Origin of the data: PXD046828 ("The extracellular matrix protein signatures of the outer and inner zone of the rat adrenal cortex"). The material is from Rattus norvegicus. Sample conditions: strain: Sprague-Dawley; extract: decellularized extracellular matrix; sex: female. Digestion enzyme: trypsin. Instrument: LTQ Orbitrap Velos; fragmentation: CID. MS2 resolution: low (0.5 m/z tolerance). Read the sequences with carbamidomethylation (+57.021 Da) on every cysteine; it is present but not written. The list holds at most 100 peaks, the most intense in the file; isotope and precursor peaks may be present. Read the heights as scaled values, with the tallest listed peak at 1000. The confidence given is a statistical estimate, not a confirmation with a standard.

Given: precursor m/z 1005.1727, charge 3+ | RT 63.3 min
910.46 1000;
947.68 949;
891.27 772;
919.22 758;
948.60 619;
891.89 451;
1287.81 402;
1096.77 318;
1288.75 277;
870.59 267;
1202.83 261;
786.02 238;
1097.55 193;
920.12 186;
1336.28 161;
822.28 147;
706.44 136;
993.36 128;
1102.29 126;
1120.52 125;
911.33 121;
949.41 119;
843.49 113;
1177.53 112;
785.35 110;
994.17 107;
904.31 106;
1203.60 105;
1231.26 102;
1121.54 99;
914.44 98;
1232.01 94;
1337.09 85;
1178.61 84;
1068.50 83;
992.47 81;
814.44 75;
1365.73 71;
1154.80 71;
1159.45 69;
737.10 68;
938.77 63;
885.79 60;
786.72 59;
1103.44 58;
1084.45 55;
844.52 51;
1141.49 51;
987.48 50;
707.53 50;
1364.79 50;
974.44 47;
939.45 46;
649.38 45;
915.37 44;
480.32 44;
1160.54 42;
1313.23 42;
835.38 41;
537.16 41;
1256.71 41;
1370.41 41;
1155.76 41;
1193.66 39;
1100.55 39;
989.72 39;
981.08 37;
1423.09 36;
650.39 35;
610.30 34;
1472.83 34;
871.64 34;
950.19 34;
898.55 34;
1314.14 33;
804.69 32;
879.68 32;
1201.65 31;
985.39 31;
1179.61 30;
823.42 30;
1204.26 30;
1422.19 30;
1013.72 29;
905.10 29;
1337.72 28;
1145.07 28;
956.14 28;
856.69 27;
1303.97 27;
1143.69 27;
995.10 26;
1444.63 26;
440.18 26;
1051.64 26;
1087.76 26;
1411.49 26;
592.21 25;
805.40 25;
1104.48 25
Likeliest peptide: GLDGPP[Oxidation]GPDGLQGPP[Oxidation]GPP[Oxidation]GTTSVAHGFLITR
Estimated probability: 70%
Other candidates: none in contention
Neutral mass: 3012.496 Da
Identified fragments: 649.38 = y5 | 706.44 = y6 | 843.49 = y7 | 914.44 = y8 | 1013.72 = y9 | 1100.55 = y10 | 1201.65 = y11 | 1472.83 = y14 | 785.35 = y15 2+ | 870.59 = y17 2+ | 919.22 = y18 2+ | 947.68 = y19 2+ | 1068.50 = y21 2+ | 1096.77 = y22 2+ | 1202.83 = y24 2+ | 1231.26 = y25 2+ | 1287.81 = y26 2+ | 1336.28 = y27 2+ | 891.27 = y27 3+ | 1364.79 = y28 2+ | 910.46 = y28 3+ | 1422.19 = y29 2+ | 440.18 = b5 | 610.30 = b7 | 822.28 = b9 | 992.47 = b11 | 1120.52 = b12 | 1177.53 = b13 | 1444.63 = b16 | 1313.23 = b28 2+ | 974.44 = b11-H2O | 707.53 = y6 isotope | 823.42 = b9 isotope | 844.52 = y7 isotope | 915.37 = y8 isotope | 1121.54 = b12 isotope | 1178.61 = b13 isotope